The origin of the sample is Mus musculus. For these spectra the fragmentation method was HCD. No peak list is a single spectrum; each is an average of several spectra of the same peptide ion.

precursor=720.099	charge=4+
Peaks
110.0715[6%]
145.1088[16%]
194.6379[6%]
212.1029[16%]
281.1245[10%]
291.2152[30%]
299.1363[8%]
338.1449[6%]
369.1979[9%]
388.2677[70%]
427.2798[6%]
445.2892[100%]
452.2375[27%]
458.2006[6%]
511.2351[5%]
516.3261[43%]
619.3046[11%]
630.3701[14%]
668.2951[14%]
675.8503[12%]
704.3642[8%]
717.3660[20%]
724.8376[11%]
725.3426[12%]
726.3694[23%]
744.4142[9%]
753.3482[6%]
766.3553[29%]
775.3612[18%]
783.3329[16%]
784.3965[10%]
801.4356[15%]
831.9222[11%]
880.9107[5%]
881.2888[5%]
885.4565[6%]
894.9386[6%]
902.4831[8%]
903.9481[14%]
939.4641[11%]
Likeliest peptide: (itraq4)-SHT(ph)SEDARLNITPNSGATGNNAGPK(itraq4), probability 0.45; alternatively (itraq4)-SHTS(ph)EDARLNITPNSGATGNNAGPK(itraq4), probability 0.40; alternatively (itraq4)-S(ph)HTSEDARLNITPNSGATGNNAGPK(itraq4), probability 0.10
Too few site-determining ions to place the modification firmly.
Species: Mus musculus
Labelled peaks, assuming the first:
110.0715	immonium H
145.1088	tag ion
194.6379	y2²⁺
212.1029	PN internal
281.1245	PNS-H2O internal
291.2152	y1
299.1363	PNS internal
369.1979	b2
388.2677	y2
427.2798	y3-H2O
445.2892	y3
452.2375	b3-H3PO4
516.3261	y4
619.3046	b10-H3PO4²⁺
630.3701	y5
668.2951	b10²⁺
675.8503	b11-H3PO4²⁺
724.8376	b11²⁺
725.3426	b11²⁺ isotope
726.3694	b12-H3PO4²⁺
744.4142	y6
766.3553	b12-H2O²⁺
775.3612	b12²⁺
783.3329	b6-H3PO4
801.4356	y7
831.9222	b14-H3PO4²⁺
880.9107	b14²⁺
902.4831	y8
903.9481	b16-H3PO4²⁺
939.4641	b17-H3PO4²⁺